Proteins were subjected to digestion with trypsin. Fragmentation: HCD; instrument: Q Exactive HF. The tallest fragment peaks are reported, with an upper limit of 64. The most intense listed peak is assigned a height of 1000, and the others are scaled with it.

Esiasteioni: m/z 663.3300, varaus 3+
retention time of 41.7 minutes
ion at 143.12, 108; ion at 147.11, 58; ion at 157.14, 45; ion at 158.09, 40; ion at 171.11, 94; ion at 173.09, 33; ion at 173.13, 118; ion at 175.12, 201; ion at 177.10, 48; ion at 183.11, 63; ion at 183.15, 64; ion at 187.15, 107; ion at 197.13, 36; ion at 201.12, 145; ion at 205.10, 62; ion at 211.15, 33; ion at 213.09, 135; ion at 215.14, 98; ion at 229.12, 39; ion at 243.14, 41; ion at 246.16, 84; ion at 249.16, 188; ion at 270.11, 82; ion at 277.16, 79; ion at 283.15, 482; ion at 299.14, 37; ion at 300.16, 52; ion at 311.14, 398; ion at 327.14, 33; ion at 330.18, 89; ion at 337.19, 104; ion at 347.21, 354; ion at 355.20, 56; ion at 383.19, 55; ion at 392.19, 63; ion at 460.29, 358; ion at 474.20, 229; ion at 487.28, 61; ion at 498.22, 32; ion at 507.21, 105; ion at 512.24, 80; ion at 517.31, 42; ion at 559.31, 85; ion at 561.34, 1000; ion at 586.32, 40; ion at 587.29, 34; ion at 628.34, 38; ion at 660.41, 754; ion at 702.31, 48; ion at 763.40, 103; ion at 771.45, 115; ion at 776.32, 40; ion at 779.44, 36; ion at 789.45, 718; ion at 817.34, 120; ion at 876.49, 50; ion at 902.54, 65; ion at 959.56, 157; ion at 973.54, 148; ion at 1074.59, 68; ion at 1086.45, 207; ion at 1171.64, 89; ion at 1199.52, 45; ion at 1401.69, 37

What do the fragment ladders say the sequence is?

Precursor record: m/z 663.3300 | charge 3+ | neutral mass 1986.968 Da.

Here is the y series, read from the C-terminus and starting from water plus a proton (19.018):
y1 175.12: +156.10 = R
y2 246.16: +71.04 = A
y3 347.21: +101.05 = T
y4 460.29: +113.08 = L/I
y5 561.34: +101.05 = T
y6 660.41: +99.07 = V
y7 789.45: +129.04 = E
y8 902.54: +113.09 = L/I
y9 959.56: +57.02 = G
y10 1074.59: +115.03 = possibly D
y11 1171.64: +97.05 = P
y13 1401.69: +230.05 = possibly D + D
Remainder from the last y ion to MH+: 586.29 = a gap of unknown composition

b series, reading in from the N-terminus, initial value a proton (1.007):
b2 311.14: +310.13 = possibly F + Y (order not shown)
b3 474.20: +163.06 = Y
b4 587.29: +113.09 = L/I
b5 702.31: +115.02 = D
b6 817.34: +115.03 = D
b ion 1086.45: +269.11 = a gap of unknown composition
b ion 1199.52: +113.07 = L/I

These singly charged ions give only part of the sequence: <310.13>YLDDP<115.03>GLEVTLTAR. L stands for leucine or isoleucine, which have the same mass.

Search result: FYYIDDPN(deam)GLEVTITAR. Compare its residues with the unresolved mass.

Gap 310.13 -> FY (310.132)
Gap 115.03 -> N(deam) (115.027)
Calculated mass 1986.957 Da; observed 1986.968 Da.

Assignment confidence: 99%
Peaks accounted for: {"internal GL-CO": 143.12, "y1-NH3": 158.09, "internal GL": 171.11, "internal TA": 173.09, "internal VT-CO": 173.13, "y1": 175.12, "internal VT-H2O": 183.11, "internal TI-CO": 187.15, "internal TI-H2O": 197.13, "internal VT": 201.12, "internal DP": 213.09, "internal TI": 215.14, "internal ID": 229.12, "internal LE": 243.14, "y2": 246.16, "internal YI-CO": 249.16, "internal PN(deam)G": 270.11, "internal YI": 277.16, "a2": 283.15, "internal YY-CO": 299.14, "internal GLE": 300.16, "b2": 311.14, "internal YY": 327.14, "y3-NH3": 330.18, "y3": 347.21, "internal PN(deam)GL": 383.19, "internal YID": 392.19, "y4": 460.29, "b3": 474.20, "internal YIDD": 507.21, "internal PN(deam)GLE": 512.24, "y5": 561.34, "y11 2+": 586.32, "b4": 587.29, "y6": 660.41, "b5": 702.31, "y7-H2O": 771.45, "y7": 789.45, "b6": 817.34, "y8": 902.54, "y9": 959.56, "y10": 1074.59, "b9": 1086.45, "y11": 1171.64, "b10": 1199.52, "y13": 1401.69}